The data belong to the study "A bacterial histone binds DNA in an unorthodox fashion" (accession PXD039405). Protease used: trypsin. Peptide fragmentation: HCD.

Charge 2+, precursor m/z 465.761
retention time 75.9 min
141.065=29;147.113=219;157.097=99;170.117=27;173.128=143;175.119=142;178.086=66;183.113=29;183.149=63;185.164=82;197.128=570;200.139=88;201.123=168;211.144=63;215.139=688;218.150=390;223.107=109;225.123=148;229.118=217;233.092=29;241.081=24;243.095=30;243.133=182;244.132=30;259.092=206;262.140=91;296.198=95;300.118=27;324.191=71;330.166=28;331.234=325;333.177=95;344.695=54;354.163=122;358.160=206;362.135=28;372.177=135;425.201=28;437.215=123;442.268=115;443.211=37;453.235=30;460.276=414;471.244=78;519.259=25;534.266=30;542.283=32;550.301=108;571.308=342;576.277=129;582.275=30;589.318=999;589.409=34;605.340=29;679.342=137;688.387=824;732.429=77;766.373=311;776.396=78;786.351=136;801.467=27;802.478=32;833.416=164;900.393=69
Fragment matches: y1 +K (147.113); y2 +A (218.150); y3 +L (331.234); y4 +E (460.276); y5 +E (589.318); y6 +V (688.387); y6²⁺ (344.695); y7 +L (801.467); b2 +EL (243.133); b4 +VE (471.244); y2-H2O (200.139); y2-NH3 (201.123); y4-H2O (442.268); y5-H2O (571.308); b2-H2O (225.123); b3-H2O (324.191); b4-H2O (453.235); b5-H2O (582.275); a2 (215.139); VE internal (229.118); EE-H2O internal (241.081); EE internal (259.092); EEL-H2O internal (354.163); VEE internal (358.160); EEL internal (372.177); EELA internal (443.211)
Rank 1: ELVEELAK
Chance of being right: 99%
Formula: C41H71N9O15
Matched intensity: 64%
Bonds covered: 7 of 7
Observed mass: 929.507 Da